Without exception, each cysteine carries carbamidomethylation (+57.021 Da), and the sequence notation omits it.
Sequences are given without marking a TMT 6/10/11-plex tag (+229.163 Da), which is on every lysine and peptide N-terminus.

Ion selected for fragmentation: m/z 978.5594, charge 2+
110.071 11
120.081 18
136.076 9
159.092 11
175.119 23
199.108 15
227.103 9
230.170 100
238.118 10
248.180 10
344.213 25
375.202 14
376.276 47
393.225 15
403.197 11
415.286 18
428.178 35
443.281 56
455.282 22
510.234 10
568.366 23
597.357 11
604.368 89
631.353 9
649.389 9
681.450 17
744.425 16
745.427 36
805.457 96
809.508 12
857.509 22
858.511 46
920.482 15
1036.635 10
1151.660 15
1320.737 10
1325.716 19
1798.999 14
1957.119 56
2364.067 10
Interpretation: PQLLQNIN[+0.9840]GIIEAFR [99%]
Modified residues: deamidation on N8
Intensity explained: 36%
From protein: Cornulin (CRNN, Q9UBG3)
Species: Homo sapiens
Observed mass: 1955.104 Da
Fragment matches:
y1+	175.119
y3+	393.225
y7+	805.457
y8+	920.482
b2+	455.282
b3+	568.366
b4+	681.450
b5+	809.508
b7+	1036.635
b8+	1151.660
imm. F	120.081
whole tag	230.170

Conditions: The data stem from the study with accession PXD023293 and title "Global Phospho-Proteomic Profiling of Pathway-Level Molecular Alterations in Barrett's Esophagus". Species sampled: Homo sapiens. The sample: material: esophageal biopsy; multiplexed: Barrett's esophagus, paired adjacent normal and non-Barrett's control biopsies. Digest: trypsin. Acquisition was done on Q Exactive HF-X. Charge deconvolution was applied to those fragments whose charge was readable.